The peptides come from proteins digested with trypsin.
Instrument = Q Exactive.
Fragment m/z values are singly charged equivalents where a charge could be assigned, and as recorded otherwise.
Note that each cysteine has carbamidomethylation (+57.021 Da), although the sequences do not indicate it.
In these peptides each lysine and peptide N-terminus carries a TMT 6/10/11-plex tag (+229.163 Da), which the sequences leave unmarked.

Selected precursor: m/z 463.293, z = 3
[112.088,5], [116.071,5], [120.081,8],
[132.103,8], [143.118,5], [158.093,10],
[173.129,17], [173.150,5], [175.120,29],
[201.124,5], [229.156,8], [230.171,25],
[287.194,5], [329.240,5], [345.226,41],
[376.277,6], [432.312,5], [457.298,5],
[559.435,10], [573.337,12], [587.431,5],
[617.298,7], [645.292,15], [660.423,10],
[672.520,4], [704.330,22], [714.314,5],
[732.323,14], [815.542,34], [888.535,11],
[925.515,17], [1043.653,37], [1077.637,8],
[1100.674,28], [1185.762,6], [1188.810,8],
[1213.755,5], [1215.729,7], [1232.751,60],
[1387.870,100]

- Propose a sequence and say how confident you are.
  KIDLDGLR
Reliability: good

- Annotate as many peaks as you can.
  175.120 y1
345.226 y3
573.337 y5
587.431 b1
815.542 b3
1043.653 b5
1100.674 b6
1213.755 b7
158.093 y1-NH3
559.435 a1
672.520 a2
1185.762 a7
1387.870 prec
112.088 R-NH3 immonium
230.171 tag ion

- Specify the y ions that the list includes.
  y1, y3 and y5.